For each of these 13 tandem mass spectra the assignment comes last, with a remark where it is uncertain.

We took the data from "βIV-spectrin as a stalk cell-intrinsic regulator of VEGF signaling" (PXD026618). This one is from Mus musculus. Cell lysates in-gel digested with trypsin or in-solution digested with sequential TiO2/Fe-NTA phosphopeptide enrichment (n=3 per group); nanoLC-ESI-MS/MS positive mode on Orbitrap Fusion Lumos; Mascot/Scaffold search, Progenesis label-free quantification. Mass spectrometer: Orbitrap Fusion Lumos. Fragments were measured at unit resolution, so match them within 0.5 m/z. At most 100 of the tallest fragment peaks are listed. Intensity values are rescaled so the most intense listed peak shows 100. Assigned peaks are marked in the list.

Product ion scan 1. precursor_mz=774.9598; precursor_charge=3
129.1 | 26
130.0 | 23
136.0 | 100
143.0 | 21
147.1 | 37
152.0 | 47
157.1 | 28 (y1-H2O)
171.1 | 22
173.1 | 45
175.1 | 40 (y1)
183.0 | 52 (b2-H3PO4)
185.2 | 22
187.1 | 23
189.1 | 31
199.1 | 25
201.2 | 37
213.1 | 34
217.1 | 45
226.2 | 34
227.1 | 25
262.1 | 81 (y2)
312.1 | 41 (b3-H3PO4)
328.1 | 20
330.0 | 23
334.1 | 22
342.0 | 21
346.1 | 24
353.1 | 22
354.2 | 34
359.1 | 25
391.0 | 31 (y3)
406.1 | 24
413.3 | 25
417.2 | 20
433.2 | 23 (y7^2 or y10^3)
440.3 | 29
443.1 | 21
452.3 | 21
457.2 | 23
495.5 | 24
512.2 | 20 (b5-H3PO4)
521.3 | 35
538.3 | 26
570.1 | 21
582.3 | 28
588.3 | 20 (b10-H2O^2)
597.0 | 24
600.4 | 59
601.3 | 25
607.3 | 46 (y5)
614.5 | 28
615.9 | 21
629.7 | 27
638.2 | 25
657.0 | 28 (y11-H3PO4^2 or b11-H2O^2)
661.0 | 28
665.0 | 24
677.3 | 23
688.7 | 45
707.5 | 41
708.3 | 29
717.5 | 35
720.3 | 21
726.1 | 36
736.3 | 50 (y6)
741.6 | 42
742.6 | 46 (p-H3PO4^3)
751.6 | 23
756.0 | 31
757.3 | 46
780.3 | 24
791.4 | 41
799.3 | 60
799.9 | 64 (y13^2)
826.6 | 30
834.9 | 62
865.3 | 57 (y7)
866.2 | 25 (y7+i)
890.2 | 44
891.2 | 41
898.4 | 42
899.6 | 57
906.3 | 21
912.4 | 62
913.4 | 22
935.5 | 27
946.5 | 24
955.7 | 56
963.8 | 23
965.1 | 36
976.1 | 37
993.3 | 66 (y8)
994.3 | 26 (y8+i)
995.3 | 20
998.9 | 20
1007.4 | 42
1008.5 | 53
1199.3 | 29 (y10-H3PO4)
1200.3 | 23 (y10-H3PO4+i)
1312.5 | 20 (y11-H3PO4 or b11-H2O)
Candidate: LS(ph)EEADSTIS(ph)HQEESEESR (possible, 55%) or LSEEADS(ph)TIS(ph)HQEESEESR (possible, 40%)
Measured neutral mass: 2321.858 Da

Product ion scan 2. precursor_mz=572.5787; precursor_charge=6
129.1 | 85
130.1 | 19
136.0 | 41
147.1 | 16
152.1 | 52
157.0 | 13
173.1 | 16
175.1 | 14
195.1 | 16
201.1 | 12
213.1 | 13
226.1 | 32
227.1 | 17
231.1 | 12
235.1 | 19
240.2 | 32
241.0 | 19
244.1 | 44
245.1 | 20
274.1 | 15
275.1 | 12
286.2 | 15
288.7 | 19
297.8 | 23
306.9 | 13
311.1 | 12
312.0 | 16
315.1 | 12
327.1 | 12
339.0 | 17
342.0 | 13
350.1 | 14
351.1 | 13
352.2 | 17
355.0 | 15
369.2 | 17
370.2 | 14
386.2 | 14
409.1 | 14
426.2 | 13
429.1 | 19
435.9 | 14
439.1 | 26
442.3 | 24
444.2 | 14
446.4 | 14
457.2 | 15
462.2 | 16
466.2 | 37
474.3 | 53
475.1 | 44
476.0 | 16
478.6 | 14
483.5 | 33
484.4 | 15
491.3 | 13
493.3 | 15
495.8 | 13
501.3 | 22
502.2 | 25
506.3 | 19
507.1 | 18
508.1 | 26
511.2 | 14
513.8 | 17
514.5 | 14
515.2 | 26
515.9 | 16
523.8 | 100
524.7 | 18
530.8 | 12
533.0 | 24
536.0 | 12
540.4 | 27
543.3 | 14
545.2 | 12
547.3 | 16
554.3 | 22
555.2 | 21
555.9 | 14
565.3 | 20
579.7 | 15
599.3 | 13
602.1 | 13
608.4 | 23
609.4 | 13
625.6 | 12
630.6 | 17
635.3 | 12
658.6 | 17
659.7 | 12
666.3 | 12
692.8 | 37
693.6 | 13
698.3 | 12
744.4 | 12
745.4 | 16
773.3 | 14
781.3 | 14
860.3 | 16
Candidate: unknown
Measured neutral mass: 3429.429 Da

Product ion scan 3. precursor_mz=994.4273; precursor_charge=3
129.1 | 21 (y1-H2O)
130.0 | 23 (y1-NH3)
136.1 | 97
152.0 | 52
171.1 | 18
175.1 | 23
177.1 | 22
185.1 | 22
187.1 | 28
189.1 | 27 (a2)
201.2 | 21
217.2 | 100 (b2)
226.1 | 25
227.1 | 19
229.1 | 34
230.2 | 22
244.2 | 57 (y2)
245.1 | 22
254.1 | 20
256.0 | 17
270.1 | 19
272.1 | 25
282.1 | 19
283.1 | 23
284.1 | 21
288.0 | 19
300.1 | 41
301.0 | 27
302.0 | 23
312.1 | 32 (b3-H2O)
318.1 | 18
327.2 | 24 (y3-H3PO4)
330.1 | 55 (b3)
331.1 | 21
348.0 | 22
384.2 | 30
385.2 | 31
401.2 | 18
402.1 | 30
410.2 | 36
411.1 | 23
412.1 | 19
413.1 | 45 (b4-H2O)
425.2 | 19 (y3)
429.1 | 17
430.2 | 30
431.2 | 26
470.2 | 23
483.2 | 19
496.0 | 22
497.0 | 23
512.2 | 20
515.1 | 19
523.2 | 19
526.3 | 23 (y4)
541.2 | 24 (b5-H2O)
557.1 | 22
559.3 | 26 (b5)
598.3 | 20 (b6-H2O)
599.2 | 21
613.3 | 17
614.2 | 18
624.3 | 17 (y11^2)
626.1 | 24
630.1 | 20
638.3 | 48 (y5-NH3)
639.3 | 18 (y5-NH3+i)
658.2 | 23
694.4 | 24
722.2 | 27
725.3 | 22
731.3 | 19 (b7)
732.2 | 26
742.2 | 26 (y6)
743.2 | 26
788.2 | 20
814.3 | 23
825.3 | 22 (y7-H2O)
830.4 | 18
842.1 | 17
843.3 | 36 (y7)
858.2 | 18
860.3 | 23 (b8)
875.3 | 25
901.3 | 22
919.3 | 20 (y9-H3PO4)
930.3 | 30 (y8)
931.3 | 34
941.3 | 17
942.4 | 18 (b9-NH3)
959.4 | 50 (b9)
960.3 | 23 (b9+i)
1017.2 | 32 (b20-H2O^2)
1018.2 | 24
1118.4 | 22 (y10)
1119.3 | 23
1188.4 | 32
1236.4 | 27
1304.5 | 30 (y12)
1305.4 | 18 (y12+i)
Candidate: TDLTQGDEVIDTTSEAGETSSTSETT(ph)PK at M+1 (probable, 95%)
Molecular formula: C116H191N30O59P | Calculated monoisotopic mass: 2979.2605 Da | Explained intensity: 36% | Backbone bonds with an ion: 15 of 27 | Measured neutral mass: 2980.260 Da (M+1 peak) | Stretches of unproven order: T1-D2, T4-Q5, G6-D7, I10-A16, T19-S20, S23-E24, P27-K28

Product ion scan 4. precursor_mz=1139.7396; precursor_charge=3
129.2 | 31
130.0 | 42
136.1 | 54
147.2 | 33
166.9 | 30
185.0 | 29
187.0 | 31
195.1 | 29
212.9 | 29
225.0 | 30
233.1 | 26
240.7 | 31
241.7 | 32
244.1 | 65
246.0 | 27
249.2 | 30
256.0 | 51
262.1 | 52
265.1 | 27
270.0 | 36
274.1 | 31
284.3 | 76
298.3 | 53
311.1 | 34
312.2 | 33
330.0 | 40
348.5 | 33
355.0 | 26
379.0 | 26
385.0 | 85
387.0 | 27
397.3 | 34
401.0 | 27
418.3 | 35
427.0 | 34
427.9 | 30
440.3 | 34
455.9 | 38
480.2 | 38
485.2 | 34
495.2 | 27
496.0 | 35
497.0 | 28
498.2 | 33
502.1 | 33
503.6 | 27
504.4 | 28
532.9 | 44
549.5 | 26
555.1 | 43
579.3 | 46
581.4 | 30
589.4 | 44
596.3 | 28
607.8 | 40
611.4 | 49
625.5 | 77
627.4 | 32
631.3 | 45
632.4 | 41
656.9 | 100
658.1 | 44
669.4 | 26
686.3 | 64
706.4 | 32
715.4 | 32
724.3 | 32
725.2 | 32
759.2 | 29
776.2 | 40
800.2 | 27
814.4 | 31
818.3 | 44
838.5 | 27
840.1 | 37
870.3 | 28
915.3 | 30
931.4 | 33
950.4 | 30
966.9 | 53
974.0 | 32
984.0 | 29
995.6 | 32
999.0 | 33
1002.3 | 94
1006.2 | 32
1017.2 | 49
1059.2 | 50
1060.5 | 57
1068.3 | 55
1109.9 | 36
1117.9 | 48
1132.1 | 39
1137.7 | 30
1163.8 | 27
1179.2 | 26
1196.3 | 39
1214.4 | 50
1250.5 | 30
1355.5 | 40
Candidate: unidentified
Measured neutral mass: 3416.197 Da

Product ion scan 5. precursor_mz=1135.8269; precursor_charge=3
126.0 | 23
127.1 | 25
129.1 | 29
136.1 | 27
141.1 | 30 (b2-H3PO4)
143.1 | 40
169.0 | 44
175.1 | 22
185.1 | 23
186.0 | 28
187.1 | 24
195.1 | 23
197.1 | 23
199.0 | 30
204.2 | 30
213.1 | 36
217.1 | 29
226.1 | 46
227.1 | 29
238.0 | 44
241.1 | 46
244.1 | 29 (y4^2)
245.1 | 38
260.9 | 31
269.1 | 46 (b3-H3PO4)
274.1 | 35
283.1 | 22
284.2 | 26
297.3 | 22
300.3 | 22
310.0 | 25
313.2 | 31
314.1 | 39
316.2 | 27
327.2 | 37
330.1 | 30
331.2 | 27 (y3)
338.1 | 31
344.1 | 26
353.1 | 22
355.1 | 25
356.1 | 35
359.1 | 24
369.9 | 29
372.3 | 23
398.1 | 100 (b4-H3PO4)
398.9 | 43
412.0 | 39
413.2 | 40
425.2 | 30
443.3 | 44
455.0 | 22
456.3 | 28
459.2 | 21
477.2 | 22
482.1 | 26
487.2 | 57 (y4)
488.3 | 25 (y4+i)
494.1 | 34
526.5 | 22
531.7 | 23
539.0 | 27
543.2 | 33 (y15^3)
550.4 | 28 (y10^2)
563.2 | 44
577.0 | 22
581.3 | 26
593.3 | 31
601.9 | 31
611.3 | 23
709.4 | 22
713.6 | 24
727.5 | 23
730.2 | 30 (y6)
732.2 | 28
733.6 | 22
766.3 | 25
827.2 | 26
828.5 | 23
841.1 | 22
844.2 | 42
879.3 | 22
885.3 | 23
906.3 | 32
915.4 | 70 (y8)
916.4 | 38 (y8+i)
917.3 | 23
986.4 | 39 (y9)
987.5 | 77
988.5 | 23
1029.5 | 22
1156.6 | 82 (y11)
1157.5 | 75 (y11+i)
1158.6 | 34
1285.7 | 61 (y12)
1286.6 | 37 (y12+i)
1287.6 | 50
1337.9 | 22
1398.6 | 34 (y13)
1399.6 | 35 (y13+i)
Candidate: AS(ph)QEPFS(ph)PAEDVMETDLLEGLAANQDRPSK (likely, 70%) or AS(ph)QEPFSPAEDVMET(ph)DLLEGLAANQDRPSK (unlikely, 15%) or ASQEPFS(ph)PAEDVMET(ph)DLLEGLAANQDRPSK (unlikely, 10%)
Measured neutral mass: 3404.459 Da

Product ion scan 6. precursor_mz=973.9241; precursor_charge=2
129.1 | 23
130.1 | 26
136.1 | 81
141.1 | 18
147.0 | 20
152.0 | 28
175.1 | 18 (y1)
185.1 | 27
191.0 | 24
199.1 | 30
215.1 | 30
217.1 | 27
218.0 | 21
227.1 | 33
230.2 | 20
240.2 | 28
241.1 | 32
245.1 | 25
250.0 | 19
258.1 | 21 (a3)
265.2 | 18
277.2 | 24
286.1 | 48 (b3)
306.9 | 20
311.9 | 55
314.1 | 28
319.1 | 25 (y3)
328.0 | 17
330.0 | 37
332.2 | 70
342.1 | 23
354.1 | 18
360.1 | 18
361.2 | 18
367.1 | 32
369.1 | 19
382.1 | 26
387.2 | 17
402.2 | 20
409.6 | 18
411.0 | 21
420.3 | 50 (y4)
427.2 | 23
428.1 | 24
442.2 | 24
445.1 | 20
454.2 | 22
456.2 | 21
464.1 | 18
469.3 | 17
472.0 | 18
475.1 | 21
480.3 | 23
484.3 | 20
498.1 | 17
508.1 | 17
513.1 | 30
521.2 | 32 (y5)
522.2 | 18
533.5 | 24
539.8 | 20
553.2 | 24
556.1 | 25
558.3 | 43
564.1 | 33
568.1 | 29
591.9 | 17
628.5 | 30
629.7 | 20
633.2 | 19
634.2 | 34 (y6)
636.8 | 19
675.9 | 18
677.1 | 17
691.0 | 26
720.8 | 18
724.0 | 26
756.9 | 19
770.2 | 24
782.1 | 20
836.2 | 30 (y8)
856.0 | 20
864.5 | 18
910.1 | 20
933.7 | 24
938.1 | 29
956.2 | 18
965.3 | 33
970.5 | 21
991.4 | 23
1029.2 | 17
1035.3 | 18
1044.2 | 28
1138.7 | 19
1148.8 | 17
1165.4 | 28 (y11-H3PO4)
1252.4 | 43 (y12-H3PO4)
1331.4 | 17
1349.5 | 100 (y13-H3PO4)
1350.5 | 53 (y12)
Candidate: DGLLTPSMS(ph)ESDLTTSGR (likely, 70%) or DGLLTPS(ph)MSESDLTTSGR (unlikely, 20%) or DGLLT(ph)PSMSESDLTTSGR (unlikely, 5%)
Measured neutral mass: 1945.834 Da

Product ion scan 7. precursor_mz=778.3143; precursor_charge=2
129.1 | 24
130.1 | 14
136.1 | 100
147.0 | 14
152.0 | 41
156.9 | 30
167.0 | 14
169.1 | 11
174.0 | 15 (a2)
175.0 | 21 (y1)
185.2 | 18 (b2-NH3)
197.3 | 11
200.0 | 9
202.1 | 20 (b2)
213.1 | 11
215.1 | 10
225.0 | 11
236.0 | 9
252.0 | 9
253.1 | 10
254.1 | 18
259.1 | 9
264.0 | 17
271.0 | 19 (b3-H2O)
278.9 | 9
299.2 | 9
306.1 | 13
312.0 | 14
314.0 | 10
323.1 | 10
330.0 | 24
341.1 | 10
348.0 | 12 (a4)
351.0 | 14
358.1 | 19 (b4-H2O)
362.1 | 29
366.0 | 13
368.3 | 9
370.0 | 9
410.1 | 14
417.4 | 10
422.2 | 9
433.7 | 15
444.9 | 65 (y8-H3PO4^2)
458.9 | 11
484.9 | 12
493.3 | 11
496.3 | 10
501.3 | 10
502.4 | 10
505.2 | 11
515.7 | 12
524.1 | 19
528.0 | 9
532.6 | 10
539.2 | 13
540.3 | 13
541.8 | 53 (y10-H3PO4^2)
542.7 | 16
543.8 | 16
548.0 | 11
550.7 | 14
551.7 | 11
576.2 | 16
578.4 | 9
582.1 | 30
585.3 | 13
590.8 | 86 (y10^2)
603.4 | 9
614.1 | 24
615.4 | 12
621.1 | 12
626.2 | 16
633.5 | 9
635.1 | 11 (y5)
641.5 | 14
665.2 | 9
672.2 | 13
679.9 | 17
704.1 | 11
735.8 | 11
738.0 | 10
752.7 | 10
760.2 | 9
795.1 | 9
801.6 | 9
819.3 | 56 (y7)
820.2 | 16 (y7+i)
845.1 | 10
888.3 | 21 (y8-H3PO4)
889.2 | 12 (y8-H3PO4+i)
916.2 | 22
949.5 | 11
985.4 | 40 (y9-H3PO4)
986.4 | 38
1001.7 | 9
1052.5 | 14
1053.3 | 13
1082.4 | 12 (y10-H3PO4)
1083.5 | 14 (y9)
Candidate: NSSSPPS(ph)PSSMNQR (likely, 65%) or NSSS(ph)PPSPSSMNQR (unlikely, 30%)
Measured neutral mass: 1554.614 Da

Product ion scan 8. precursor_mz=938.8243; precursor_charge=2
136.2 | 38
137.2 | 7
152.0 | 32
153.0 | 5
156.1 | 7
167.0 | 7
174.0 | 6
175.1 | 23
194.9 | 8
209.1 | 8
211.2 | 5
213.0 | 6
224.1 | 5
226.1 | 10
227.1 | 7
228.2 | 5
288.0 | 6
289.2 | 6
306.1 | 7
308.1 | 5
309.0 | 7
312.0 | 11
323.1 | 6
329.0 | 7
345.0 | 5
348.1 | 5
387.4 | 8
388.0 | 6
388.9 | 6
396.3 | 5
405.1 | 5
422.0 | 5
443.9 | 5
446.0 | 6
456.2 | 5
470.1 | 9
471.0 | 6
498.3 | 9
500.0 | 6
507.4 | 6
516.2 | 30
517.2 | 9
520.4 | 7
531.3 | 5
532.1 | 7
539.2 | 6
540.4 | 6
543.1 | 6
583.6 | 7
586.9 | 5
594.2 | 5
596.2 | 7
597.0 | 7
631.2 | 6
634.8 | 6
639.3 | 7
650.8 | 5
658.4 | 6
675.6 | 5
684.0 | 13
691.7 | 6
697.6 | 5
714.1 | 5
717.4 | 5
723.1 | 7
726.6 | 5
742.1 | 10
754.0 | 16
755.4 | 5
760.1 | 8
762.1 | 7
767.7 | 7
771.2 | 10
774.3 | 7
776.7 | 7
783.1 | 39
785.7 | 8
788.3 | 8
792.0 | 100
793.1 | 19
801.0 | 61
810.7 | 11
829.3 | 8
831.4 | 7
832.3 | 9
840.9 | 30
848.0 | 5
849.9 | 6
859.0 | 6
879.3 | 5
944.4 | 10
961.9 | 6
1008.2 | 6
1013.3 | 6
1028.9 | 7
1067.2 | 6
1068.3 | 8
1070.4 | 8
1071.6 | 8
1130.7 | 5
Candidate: none found
Measured neutral mass: 1875.634 Da

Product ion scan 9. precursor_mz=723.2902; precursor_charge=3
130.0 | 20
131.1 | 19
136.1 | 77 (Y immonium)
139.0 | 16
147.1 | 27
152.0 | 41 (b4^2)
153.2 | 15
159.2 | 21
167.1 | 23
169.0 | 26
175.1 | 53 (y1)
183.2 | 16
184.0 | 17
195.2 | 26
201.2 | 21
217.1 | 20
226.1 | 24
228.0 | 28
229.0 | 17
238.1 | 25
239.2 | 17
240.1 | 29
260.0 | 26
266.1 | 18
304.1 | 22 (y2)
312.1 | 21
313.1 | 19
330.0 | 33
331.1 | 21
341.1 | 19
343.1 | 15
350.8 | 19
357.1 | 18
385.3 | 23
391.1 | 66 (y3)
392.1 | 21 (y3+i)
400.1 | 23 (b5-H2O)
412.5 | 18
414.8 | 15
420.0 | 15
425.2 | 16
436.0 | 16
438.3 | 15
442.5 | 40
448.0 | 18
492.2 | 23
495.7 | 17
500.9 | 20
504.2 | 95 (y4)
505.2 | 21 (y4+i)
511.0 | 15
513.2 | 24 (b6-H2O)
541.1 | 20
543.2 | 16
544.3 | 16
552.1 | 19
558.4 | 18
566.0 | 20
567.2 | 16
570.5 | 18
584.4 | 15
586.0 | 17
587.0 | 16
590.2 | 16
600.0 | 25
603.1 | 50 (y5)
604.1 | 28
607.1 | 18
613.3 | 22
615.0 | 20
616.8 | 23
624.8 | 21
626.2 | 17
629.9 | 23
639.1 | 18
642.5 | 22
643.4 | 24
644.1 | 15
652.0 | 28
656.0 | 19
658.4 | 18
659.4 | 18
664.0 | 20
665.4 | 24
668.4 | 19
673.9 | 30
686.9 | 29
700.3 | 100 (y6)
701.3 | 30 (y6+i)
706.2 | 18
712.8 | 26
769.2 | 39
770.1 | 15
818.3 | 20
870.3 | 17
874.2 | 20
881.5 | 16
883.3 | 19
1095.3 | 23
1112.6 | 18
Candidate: ASSGDIS(ph)PYDNNS(ph)PVLSER (probable, 85%) or ASS(ph)GDISPYDNNS(ph)PVLSER (unlikely, 10%)
Molecular formula: C83H132N24O40P2 | Calculated monoisotopic mass: 2166.8508 Da | Explained intensity: 26% | Backbone bonds with an ion: 7 of 18 | Measured neutral mass: 2166.849 Da | Stretches of unproven order: A1-G4, D5-S13

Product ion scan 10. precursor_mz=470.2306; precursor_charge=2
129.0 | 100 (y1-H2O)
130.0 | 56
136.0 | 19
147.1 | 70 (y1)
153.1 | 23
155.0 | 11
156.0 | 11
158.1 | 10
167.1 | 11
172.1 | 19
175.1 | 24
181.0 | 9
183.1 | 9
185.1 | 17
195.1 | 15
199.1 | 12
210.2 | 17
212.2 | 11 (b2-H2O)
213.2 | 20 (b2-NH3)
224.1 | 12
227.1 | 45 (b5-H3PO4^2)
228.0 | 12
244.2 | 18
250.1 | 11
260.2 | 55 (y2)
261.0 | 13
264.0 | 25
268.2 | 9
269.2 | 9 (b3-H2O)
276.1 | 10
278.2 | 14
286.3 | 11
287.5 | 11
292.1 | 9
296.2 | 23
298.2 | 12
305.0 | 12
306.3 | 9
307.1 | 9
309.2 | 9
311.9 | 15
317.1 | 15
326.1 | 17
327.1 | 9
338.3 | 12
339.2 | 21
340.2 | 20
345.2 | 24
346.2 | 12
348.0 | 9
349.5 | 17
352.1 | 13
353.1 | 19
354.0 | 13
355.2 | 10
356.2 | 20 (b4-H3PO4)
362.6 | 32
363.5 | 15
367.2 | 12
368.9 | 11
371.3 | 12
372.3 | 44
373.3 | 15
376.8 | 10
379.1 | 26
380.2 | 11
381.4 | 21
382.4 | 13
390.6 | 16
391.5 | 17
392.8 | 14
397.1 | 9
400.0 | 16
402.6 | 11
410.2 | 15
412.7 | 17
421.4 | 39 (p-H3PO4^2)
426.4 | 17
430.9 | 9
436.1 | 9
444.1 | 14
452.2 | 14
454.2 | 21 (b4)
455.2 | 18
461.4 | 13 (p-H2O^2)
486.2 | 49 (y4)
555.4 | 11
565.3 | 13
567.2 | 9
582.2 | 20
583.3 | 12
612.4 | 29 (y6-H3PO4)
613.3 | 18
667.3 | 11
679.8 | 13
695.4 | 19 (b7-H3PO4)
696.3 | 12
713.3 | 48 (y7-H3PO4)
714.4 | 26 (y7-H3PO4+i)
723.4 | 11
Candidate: KTGS(ph)PEIK (confident, 98%)
Molecular formula: C37H67N10O16P | Calculated monoisotopic mass: 938.4474 Da | Explained intensity: 31% | Backbone bonds with an ion: 3 of 7 | Measured neutral mass: 938.447 Da | Stretches of unproven order: K1-S4, P5-E6

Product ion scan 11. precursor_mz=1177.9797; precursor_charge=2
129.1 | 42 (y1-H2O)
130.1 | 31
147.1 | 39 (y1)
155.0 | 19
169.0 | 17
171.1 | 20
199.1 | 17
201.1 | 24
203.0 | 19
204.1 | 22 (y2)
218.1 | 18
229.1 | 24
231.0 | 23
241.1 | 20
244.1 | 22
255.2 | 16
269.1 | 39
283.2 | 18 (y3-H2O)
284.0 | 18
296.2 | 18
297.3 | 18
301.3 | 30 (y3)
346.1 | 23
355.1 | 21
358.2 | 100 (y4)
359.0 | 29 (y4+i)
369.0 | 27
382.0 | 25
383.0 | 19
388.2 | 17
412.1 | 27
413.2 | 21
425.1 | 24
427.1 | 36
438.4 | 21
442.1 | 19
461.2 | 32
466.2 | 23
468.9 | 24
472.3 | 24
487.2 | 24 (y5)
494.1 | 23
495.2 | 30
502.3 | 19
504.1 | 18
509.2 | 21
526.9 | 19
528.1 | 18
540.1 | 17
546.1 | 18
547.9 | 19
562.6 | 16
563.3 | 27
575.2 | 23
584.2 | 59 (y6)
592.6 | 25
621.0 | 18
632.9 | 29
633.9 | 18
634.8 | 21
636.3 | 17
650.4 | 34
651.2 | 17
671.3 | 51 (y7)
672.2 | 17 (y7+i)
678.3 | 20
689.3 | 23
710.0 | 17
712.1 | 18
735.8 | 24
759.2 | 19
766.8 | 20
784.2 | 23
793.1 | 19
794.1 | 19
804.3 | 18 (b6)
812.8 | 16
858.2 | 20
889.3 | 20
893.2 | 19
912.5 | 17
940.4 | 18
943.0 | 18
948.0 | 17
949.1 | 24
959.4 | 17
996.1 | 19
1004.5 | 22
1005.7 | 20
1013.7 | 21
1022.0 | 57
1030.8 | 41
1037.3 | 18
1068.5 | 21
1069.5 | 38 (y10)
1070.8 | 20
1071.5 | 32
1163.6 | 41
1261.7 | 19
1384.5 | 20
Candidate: NS(ph)LES(ph)IS(ph)SIDRELSPEGPGK (possible, 50%) or NS(ph)LES(ph)ISS(ph)IDRELSPEGPGK (unlikely, 35%) or NS(ph)LESIS(ph)S(ph)IDRELSPEGPGK (unlikely, 10%)
Measured neutral mass: 2353.945 Da

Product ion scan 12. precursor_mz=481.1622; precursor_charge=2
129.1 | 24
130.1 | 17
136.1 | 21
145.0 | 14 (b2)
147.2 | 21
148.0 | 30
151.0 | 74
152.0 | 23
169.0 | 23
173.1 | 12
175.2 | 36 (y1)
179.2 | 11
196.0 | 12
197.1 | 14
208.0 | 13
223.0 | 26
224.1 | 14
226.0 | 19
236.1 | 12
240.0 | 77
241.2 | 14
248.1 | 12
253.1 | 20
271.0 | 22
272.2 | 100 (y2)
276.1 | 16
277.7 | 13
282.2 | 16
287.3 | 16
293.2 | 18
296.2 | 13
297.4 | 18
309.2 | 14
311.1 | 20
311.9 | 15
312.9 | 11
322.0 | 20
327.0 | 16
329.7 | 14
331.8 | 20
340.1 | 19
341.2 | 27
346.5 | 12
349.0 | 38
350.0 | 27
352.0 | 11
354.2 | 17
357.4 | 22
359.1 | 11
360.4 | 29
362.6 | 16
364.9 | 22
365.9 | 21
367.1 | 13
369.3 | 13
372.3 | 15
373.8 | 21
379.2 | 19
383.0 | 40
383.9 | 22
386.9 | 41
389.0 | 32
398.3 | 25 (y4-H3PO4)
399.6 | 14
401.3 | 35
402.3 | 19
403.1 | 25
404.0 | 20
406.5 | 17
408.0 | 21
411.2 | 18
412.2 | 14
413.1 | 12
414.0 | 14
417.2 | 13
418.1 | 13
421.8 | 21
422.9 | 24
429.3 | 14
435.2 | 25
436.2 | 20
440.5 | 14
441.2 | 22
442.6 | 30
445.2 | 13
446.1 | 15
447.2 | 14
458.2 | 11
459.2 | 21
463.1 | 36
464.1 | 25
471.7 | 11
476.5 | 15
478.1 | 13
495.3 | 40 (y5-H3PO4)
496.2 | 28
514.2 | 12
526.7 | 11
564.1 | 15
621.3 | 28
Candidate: GSGS(ph)PGS(ph)PR (probable, 95%)
Molecular formula: C31H54N12O19P2 | Calculated monoisotopic mass: 960.3103 Da | Explained intensity: 10% | Backbone bonds with an ion: 3 of 8 | Measured neutral mass: 960.310 Da | Stretches of unproven order: G1-S2, G3-S7

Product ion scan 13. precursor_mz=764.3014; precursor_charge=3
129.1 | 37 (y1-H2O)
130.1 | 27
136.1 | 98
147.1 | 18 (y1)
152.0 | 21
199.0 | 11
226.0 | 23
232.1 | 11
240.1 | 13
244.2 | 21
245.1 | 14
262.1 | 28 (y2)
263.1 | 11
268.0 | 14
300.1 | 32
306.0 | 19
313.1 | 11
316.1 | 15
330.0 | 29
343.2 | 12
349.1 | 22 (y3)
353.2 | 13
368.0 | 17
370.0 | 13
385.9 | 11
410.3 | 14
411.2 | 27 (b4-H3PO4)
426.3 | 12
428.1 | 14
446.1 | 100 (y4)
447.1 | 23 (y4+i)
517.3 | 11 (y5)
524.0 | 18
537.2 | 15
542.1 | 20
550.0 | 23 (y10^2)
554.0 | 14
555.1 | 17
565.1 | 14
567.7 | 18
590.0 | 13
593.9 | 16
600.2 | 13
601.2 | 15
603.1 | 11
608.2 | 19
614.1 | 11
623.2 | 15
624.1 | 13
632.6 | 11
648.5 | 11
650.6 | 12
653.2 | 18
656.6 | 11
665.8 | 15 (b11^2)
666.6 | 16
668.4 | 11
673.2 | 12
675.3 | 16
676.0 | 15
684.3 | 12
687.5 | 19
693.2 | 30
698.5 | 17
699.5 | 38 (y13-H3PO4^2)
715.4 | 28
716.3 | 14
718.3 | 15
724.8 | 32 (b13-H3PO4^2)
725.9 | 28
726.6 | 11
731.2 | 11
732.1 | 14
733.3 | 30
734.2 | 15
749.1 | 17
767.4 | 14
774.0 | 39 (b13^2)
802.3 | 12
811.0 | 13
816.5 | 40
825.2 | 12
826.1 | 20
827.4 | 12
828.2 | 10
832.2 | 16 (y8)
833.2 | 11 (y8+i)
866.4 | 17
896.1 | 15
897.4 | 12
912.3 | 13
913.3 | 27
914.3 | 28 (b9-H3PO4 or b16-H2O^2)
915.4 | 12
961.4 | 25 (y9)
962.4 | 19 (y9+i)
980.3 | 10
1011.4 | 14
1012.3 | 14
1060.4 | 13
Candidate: QRGS(ph)ETGSET(ph)HESDLAPSDK (possible, 45%) or QRGSETGS(ph)ET(ph)HESDLAPSDK (unlikely, 20%) or QRGS(ph)ET(ph)GSETHESDLAPSDK (unlikely, 15%) or QRGS(ph)ETGS(ph)ETHESDLAPSDK (unlikely, 15%)
Measured neutral mass: 2289.882 Da